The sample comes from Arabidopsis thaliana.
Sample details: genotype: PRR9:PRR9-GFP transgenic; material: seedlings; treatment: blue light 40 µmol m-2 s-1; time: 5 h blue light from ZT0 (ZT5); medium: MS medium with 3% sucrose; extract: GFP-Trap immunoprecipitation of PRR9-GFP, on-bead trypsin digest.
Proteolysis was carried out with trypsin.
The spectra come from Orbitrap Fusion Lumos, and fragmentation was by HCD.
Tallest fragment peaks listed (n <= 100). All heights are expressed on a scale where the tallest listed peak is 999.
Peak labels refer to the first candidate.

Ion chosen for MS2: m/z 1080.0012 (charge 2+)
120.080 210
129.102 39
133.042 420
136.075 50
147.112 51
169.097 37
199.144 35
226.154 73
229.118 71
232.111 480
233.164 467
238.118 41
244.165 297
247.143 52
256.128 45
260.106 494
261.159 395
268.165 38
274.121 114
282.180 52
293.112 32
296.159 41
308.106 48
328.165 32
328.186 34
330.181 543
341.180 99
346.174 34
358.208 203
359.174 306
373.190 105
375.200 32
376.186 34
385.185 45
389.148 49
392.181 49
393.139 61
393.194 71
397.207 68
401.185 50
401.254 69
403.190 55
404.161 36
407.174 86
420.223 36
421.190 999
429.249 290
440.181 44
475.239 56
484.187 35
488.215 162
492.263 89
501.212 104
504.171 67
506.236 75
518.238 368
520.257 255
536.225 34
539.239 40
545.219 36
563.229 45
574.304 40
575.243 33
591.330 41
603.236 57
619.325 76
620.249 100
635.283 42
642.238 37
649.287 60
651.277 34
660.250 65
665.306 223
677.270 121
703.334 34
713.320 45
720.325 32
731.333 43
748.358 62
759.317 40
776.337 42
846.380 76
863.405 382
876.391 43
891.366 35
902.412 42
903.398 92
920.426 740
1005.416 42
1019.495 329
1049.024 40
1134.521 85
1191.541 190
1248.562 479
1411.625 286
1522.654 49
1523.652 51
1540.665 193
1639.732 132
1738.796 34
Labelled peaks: 147.112 [y1 +K], 244.165 [y2 +P], 358.208 [y3 +N], 518.238 [y4 +C(cam)], 665.306 [y5 +F], 863.405 [y7 +PT], 920.426 [y8 +G], 1019.495 [y9 +V], 1134.521 [y10 +D], 1191.541 [y11 +G], 1248.562 [y12 +G], 1411.625 [y13 +Y], 1540.665 [y14 +E], 1639.732 [y15 +V], 1738.796 [y16 +V], 261.159 [b2 +FI], 421.190 [b3 +C(cam)], 520.257 [b4 +V], 619.325 [b5 +V], 129.102 [y1-H2O], 226.154 [y2-H2O], 341.180 [y3-NH3], 501.212 [y4-NH3], 846.380 [y7-NH3], 902.412 [y8-H2O], 903.398 [y8-NH3], 1522.654 [y14-H2O], 1523.652 [y14-NH3], 233.164 [a2], 393.194 [a3], 492.263 [a4], 591.330 [a5], 199.144 [int(VV)], 229.118 [int(VE)], 232.111 [int(C(cam)V-CO)], 238.118 [int(GPT-H2O)], 256.128 [int(GPT)], 260.106 [int(C(cam)V)], 274.121 [int(IC(cam))], 293.112 [int(EY)], 308.106 [int(FC(cam))], 328.165 [int(PTF-H2O)], 328.186 [int(VVE)], 346.174 [int(PTF)], 359.174 [int(C(cam)VV)], 373.190 [int(IC(cam)V)], 392.181 [int(VEY)], 393.139 [int(YGGD)], 488.215 [int(C(cam)VVE)], 620.249 [int(PTFC(cam)N)], 120.080 [imm F], 133.042 [imm C(cam)], 136.075 [imm Y]
Candidates:
- FIC(cam)VVEYGGDVGPTFC(cam)NPK, confident
Modified residues: carbamidomethylation on C3 and carbamidomethylation on C16
Calculated monoisotopic mass: 2157.9863 Da
Intensity explained: 77%
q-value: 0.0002
Stretches of unproven order: F1-I2, P13-T14